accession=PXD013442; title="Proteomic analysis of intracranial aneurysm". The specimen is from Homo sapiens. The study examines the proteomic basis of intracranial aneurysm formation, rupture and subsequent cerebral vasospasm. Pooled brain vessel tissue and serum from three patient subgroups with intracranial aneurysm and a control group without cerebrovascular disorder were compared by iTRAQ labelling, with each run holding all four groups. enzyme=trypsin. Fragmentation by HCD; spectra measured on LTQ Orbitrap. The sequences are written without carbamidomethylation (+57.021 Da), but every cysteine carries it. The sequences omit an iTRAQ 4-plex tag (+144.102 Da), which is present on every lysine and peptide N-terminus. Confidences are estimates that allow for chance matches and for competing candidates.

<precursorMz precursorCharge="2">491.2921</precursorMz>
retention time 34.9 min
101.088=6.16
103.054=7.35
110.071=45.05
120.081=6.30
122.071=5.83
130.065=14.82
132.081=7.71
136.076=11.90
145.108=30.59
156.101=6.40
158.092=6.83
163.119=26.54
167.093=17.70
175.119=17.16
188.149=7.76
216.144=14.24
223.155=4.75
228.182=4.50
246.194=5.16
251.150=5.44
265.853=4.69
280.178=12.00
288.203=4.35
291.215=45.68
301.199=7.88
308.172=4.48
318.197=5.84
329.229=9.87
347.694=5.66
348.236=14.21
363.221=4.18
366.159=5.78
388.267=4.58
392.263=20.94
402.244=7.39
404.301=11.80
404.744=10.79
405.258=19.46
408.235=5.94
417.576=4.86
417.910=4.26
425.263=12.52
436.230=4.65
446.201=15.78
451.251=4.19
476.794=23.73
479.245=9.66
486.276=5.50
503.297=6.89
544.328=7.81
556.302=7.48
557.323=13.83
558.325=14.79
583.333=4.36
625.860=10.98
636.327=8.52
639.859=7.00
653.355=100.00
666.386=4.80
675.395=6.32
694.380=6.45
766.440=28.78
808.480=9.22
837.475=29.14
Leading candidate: ALPMHIR
Chance of being right: 0.99
Backbone bonds with an ion: 6 of 6
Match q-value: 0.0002
Explained peaks:
653.355: y5+
110.071: H immonium
145.108: tag ion
766.440: y6+
175.119: y1+
216.144: b1+
557.323: b4+
425.263: y3+
329.229: b2+
479.245: int LPMH
636.327: y5-NH3+
188.149: a1+
556.302: y4+
158.092: y1-NH3+
694.380: b5+
408.235: y3-NH3+
366.159: int PMH
347.694: b5++
666.386: a5+
288.203: y2+